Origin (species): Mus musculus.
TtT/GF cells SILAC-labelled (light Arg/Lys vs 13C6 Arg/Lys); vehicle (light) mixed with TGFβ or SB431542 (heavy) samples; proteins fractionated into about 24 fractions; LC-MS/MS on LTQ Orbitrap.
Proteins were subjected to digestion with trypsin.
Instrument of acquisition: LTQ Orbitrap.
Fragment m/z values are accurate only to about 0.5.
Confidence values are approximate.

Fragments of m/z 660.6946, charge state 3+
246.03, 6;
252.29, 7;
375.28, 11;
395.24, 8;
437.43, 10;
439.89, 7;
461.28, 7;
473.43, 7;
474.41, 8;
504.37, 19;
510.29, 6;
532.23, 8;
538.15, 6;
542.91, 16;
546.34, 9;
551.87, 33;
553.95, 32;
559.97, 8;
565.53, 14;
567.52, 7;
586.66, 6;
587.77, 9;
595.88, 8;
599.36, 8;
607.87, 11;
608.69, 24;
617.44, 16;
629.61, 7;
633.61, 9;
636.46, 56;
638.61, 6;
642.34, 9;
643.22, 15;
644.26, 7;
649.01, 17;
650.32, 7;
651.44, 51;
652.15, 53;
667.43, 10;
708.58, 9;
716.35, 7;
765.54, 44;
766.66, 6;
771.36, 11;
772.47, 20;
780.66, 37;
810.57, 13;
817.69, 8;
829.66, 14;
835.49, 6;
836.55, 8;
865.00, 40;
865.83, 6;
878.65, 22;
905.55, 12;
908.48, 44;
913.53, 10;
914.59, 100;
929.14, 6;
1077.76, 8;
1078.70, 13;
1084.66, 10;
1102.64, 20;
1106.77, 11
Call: EDLDK[Label:13C(6)]VEPAVIEAQNAVK[Label:13C(6)] (99%)
Formula: C73[13C]12H142N22O31; Explained intensity: 46%; Protein match: Cytoplasmic dynein 1 heavy chain 1 (Dync1h1, Q9JHU4); Taxon: Mus musculus; Measured neutral mass: 1979.062 Da; Order taken from the database: E1-D4, K5-E7, P8-V10, V17-K18
Peak assignments: y2 = 252.29, y4 = 437.43, y8++ = 439.89, b4 = 473.43, b10-H2O++ = 542.91, b10++ = 551.87, y5 = 565.53, b11++ = 608.69, y6 = 636.46, b13++ = 708.58, y7 = 765.54, y7 M+1 = 766.66, b14++ = 772.47, b15++ = 829.66, b7 = 835.49, b16++ = 865.00, y8 = 878.65, b17-H2O++ = 905.55, b17++ or b8-H2O = 914.59, b10-H2O = 1084.66, b10 = 1102.64